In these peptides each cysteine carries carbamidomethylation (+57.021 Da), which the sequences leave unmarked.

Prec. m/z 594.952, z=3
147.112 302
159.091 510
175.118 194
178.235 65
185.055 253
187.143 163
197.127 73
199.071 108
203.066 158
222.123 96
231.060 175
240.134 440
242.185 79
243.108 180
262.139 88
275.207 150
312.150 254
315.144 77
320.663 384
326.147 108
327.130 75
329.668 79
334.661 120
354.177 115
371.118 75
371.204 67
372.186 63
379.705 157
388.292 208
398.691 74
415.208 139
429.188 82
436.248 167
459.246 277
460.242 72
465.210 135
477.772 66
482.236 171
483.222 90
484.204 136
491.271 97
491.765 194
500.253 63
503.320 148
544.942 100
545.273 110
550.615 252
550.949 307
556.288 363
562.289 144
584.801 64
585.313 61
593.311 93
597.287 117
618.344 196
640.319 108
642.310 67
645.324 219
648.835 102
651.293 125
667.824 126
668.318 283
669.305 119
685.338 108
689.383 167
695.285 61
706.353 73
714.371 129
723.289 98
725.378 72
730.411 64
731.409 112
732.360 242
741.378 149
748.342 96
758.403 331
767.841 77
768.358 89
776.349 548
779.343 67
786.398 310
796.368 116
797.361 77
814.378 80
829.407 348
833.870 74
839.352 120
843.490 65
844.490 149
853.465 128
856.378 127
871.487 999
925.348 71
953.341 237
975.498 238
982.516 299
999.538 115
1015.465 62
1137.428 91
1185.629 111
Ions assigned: 147.112 y1 +K | 275.207 y2 +K | 388.292 y3 +L | 503.320 y4 +D | 618.344 y5 +D | 689.383 y6 +A | 856.378 y7 +S[+79.9663] | 642.310 y10(2+) +WQL | 372.186 b3 +EKN | 500.253 b4 +Q | 814.378 b6 +WQ | 758.403 y7-98 | 839.352 y7-17 | 379.705 y7-98(2+) | 871.487 y8-98 | 436.248 y8-98(2+) | 999.538 y9-98 | 1185.629 y10-98 | 593.311 y10-98(2+) | 714.371 y12-98(2+) | 240.134 b2-18 | 354.177 b3-18 | 482.236 b4-18 | 483.222 b4-17 | 668.318 b5-18 | 669.305 b5-17 | 334.661 b5-18(2+) | 796.368 b6-18 | 797.361 b6-17 | 398.691 b6-18(2+) | 562.289 p-98(3+) | 371.204 int(KNQ) | 429.188 int(NQW) | 556.288 int(QWQL) | 159.091 imm(W)
Ranking: {"EKNQWQLS[+79.9663]ADDLKK": "99%"}
Modifications: phosphorylation on S8 | Formula: C74H120N21O28P | Calculated mass: 1781.8349 Da | Explained intensity: 41% | Cleavages seen: 10 of 13 | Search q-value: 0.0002 | Protein's organism: Mus musculus | Stretches of unproven order: E1-N3, W5-Q6
Further peaks fit a co-eluting peptide: DDGCYRGEPSWFHR, charge 3, m/z 594.59; its peaks: 175.118 y1 | 231.060 b2 | 459.246 y3 | 645.324 y4 | 732.360 y5 | 829.407 y6 | 953.341 b8 | 1015.465 y8 | 1137.428 b10

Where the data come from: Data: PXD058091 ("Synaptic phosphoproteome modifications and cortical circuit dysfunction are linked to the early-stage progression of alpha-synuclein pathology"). The sample originates from Mus musculus. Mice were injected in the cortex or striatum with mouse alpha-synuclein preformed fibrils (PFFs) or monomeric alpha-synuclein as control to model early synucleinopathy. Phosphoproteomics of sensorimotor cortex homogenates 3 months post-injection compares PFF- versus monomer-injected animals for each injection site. The sample: strain: C57; material: sensorimotor cortex homogenate; treatment: alpha-synuclein preformed fibrils; time: 3 months post-injection; extract: phosphopeptide enrichment (PolyMAC). Cleavage enzyme: trypsin. Mass spectrometer: Orbitrap Fusion Lumos. Fragmentation method: HCD.